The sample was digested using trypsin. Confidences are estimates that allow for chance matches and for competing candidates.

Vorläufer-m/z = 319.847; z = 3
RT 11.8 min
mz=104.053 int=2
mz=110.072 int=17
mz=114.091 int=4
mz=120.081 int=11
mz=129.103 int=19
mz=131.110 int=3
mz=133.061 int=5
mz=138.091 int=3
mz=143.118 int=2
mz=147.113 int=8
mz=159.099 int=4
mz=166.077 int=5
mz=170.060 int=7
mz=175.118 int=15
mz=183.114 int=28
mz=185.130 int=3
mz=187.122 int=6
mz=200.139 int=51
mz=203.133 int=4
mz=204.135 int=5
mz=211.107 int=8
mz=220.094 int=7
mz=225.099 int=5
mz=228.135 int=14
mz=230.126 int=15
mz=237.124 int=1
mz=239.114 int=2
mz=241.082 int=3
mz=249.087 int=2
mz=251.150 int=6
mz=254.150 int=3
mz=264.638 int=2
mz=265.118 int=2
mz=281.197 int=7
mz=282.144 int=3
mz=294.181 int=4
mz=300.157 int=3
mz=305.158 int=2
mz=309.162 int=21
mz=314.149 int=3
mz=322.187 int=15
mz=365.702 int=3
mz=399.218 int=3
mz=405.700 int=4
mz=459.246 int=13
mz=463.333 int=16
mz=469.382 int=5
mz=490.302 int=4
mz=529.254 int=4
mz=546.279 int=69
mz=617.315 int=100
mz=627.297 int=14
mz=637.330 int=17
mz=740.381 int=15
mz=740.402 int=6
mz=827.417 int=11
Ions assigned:
175.12  y1
322.19  y2
459.25  y3
230.13  y3 2+
546.28  y4
617.32  y5
309.16  y5 2+
365.70  y6 2+
228.14  b2
305.16  y2-NH3
529.25  y4-NH3
264.64  y4-H2O 2+
300.16  y5-H2O 2+
827.42  y7-NH3
211.11  b2-NH3
200.14  a2
185.13  int. IA
225.10  int. SH
110.07  H immonium
120.08  F immonium
Best match: LNIASHFR - confident
PTMs: none
Molecular formula: C43H68N14O11
Monoisotopic mass: 956.5192 Da
Explained intensity: 62%
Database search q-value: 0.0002
Termini: one end was not made by the enzyme
Order taken from the database: L1-N2